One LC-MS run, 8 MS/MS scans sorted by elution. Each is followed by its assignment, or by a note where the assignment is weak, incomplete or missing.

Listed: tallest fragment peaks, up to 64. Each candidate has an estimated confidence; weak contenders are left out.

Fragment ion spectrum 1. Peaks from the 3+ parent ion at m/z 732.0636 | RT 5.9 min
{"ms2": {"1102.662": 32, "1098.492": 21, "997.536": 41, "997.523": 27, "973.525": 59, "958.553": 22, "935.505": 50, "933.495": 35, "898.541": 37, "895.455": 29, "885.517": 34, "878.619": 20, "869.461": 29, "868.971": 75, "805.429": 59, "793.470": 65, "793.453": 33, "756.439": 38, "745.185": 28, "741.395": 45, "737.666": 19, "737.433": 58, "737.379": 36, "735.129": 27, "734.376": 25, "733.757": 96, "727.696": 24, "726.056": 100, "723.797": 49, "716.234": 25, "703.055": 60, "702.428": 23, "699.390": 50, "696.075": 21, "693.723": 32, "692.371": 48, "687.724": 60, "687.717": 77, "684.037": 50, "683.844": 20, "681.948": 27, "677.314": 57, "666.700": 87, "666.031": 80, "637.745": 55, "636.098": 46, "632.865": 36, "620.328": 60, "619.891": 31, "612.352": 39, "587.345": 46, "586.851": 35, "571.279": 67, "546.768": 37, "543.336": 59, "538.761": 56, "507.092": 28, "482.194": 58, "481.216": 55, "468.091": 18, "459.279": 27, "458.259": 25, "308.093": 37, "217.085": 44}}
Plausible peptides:
1. SIKEKEIQKSQSAKKPYSD, probability 90%
PTMs: none
Precursor error: +2.2 ppm
Explained peaks: b4 at 458.259; y10-H2O(2+) at 546.768; y12(2+) at 683.844; y18(3+) at 703.055; precursor-H2O(3+) at 726.056; y6 at 737.379; b14(2+) at 793.453; y15(2+) at 868.971; y8 at 895.455; y16(2+) at 933.495; y17(2+) at 997.536

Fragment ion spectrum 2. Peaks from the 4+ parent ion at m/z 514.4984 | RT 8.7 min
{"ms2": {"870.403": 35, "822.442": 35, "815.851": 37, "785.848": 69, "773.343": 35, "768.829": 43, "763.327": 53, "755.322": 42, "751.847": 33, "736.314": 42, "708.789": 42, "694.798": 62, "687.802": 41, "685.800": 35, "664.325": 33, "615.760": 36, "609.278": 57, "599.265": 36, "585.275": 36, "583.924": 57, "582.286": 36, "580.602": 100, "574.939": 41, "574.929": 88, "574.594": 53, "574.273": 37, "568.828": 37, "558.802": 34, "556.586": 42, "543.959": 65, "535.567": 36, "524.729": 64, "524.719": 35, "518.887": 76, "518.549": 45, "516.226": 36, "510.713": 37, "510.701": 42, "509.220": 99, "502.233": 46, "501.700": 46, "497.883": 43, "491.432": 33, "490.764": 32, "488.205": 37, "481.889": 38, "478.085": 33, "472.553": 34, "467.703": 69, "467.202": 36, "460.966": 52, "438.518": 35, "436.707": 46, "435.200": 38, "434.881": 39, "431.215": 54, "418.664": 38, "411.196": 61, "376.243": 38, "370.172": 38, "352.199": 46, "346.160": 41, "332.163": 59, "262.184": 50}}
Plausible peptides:
1. TIHSDHEGGNVSAHTSHLVG, probability 90%
PTMs: none
Precursor error: +3.8 ppm
Explained peaks: b6(2+) at 346.160; b3 at 352.199; b9(2+) at 467.703; b10(2+) at 524.729; b16(2+) at 815.851

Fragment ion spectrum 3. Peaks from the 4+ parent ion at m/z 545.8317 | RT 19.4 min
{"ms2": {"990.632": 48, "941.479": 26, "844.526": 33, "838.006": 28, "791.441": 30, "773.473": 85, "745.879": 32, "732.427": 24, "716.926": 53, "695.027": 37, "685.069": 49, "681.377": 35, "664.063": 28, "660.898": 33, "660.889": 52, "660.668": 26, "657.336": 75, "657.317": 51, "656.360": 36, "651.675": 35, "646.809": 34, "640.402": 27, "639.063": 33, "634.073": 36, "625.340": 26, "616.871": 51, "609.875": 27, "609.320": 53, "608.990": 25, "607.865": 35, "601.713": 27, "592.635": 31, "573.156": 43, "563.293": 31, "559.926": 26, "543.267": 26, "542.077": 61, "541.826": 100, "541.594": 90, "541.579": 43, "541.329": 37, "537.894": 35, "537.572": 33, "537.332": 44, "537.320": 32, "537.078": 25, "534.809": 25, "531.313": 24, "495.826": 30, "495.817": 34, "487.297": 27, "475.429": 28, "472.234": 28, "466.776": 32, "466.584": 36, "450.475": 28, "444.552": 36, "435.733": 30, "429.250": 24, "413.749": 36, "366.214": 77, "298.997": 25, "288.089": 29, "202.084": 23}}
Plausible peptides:
1. QHLKQLLSNQPLTKKLYK, probability 90%
PTMs: none
Precursor error: +6.2 ppm
Explained peaks: b6-NH3(2+) at 366.214; y8(2+) at 495.817; precursor-H2O(4+) at 541.329; precursor-NH3(4+) at 541.579; precursor-NH3(4+) iso1 at 541.826; precursor-NH3(4+) iso2 at 542.077; y10-H2O(2+) at 607.865; y10(2+) at 616.871; y16(3+) at 639.063; y12(2+) at 716.926; y13(2+) at 773.473; y8 at 990.632

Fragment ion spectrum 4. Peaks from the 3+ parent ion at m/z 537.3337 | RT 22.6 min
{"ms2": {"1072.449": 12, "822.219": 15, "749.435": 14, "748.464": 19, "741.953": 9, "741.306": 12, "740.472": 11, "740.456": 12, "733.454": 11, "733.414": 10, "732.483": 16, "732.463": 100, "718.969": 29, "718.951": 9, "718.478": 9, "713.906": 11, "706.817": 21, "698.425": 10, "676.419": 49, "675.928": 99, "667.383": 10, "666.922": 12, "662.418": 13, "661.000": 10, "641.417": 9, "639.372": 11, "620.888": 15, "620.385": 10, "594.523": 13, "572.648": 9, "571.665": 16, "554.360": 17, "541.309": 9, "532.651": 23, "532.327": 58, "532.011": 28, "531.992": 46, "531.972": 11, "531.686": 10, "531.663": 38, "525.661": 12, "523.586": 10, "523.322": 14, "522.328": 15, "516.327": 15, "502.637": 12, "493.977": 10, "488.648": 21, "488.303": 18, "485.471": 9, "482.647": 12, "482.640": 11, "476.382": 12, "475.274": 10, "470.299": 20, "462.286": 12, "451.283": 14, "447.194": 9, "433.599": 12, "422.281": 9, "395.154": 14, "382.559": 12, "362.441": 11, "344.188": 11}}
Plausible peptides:
1. (ac)-AAQRLGKRVLSKLQ, probability 40%
Explained peaks: y7(2+) at 422.281; b8(2+) at 462.286; precursor-NH3(3+) at 531.663; b12-H2O(2+) at 666.922; b12(2+) at 675.928; b13(2+) at 732.463; y13-NH3(2+) at 740.456; b7-H2O at 749.435

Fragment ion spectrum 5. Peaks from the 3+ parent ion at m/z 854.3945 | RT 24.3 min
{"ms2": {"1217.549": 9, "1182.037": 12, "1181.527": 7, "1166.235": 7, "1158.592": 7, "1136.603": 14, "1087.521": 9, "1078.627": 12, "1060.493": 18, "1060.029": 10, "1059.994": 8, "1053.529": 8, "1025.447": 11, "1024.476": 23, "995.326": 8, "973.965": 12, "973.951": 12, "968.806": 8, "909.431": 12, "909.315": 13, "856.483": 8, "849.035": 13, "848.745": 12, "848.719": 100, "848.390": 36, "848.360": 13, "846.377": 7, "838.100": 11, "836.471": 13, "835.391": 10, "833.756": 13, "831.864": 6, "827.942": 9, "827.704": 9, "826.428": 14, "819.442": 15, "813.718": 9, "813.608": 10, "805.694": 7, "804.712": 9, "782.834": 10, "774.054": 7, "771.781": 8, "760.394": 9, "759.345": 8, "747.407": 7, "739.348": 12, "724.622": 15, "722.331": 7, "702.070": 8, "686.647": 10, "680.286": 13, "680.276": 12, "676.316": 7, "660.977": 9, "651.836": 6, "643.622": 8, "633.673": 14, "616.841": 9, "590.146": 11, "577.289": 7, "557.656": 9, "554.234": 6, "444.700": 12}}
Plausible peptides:
1. QAGADATESFEDVGHSPDAREMLK, probability 90%
PTMs: none
Precursor error: +4.6 ppm
Explained peaks: precursor-H2O(3+) at 848.390; precursor-NH3(3+) at 848.719; y16(2+) at 909.431; y17(2+) at 973.951; y18(2+) at 1024.476; y19(2+) at 1059.994; y19(2+) iso1 at 1060.493; y22(2+) at 1181.527; y22(2+) iso1 at 1182.037

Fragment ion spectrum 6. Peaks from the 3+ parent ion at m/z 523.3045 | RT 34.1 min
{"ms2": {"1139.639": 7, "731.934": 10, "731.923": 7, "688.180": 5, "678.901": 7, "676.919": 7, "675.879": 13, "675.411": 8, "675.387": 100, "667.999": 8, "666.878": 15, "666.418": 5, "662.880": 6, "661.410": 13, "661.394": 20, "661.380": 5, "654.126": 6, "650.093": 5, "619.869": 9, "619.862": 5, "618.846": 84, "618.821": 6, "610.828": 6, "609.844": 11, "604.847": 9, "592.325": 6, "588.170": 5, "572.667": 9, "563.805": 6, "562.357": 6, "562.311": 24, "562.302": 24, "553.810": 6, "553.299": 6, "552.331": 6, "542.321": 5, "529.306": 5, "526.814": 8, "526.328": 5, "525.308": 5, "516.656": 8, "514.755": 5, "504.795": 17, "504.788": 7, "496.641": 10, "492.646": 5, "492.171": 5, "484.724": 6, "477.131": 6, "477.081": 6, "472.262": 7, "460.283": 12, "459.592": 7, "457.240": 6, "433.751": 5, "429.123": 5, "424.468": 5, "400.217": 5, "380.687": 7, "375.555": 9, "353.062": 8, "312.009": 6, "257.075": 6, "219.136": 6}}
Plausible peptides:
1. RVGKHGYPIDLLLS, probability 90%
PTMs: none
Precursor error: +2.2 ppm
Explained peaks: y2 at 219.136; b9(2+) at 504.788; y5-H2O at 542.321; b10-H2O(2+) at 553.299; b10(2+) at 562.302; b11-H2O(2+) at 609.844; b11(2+) at 618.846; b12-NH3(2+) at 666.878; b12(2+) at 675.387; b13(2+) at 731.934

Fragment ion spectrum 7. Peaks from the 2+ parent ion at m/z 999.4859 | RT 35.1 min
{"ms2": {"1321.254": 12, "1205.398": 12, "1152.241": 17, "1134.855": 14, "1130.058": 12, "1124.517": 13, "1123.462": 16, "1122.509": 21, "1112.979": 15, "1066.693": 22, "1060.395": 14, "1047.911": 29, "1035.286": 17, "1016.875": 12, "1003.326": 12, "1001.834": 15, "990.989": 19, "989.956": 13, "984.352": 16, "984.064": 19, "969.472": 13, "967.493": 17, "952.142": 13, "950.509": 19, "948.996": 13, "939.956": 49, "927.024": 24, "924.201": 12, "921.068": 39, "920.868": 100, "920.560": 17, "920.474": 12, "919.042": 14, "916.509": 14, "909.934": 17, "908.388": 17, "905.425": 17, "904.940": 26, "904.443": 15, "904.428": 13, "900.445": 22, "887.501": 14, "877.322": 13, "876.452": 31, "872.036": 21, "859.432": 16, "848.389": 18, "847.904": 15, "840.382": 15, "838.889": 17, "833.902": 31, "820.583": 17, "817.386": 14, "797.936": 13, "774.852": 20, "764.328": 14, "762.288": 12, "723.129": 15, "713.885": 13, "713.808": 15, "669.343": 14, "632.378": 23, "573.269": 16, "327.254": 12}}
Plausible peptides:
1. NRSGM(ox)TTGSTLPVDGGFLAT, probability 90%
PTMs: oxidation on M5
Precursor error: +2.4 ppm
Explained peaks: b7 at 764.328; b17-H2O(2+) at 838.889; b17(2+) at 847.904; y9 at 876.452; b18(2+) at 904.443; b18(2+) iso1 at 904.940; b9 at 908.388; b19(2+) at 939.956; precursor-NH3(2+) at 990.989; b11 at 1122.509

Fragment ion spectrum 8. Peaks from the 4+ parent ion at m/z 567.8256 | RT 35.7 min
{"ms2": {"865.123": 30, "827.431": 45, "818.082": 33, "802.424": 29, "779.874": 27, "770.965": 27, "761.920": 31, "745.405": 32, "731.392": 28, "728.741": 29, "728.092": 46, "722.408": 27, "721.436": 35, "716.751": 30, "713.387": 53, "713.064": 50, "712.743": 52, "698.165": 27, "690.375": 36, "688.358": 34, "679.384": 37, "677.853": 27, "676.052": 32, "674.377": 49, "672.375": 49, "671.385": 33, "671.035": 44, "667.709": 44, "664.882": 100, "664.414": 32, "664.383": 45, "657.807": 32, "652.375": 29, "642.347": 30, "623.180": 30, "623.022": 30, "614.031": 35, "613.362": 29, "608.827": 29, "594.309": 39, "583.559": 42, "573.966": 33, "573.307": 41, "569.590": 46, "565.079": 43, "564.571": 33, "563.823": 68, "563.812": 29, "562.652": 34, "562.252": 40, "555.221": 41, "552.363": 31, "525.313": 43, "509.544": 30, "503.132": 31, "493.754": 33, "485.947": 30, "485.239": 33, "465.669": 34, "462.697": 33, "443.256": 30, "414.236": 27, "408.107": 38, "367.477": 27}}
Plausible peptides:
1. SGIVRNNSLWDKLIFHKIQ, probability 60%
Explained peaks: y10(3+) at 443.256; y4 at 525.313; y10(2+) at 664.383; y16(3+) at 671.035; y5 at 672.375

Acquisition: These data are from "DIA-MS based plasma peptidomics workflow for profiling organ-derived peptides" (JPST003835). The sample material stems from Mus musculus. The sample: material: liver; extract: endogenous peptide extract. No protease digestion was performed before the peptides were measured. Instrument | timsTOF HT.